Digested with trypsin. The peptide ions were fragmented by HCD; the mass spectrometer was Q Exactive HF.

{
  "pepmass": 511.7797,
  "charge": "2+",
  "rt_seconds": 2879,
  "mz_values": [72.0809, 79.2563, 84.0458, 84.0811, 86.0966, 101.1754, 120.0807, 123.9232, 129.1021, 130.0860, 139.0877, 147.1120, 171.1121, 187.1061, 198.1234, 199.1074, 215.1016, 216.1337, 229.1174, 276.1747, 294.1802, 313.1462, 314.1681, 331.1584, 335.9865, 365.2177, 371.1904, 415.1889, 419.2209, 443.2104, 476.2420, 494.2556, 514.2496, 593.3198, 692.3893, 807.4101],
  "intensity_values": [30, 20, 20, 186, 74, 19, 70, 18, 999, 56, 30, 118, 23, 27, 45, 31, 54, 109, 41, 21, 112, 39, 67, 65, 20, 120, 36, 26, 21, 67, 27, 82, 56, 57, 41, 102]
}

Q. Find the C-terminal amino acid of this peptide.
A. K, lysine.

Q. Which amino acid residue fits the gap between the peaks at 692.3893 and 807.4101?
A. Subtraction gives 115.0208, which matches the residue mass of aspartate (D) (115.0269).

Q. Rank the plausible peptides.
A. SKDVVEAFK
Assignment confidence: high, 99%

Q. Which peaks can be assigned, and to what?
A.
147.1120: y1
294.1802: y2
365.2177: y3
494.2556: y4
593.3198: y5
692.3893: y6
807.4101: y7
216.1337: b2
331.1584: b3
129.1021: y1-H2O
130.0860: y1-NH3
476.2420: y4-H2O
198.1234: b2-H2O
199.1074: b2-NH3
313.1462: b3-H2O
314.1681: internal-DVV
443.2104: internal-DVVE
72.0809: immonium V
84.0811: immonium K-NH3
120.0807: immonium F

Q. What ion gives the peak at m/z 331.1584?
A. Assignment for m/z 331.1584: b3, i.e. the first 3 residues (SKD), charge 1+.

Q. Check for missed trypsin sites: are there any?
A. The missed-cleavage count is 1, with no cut after K2.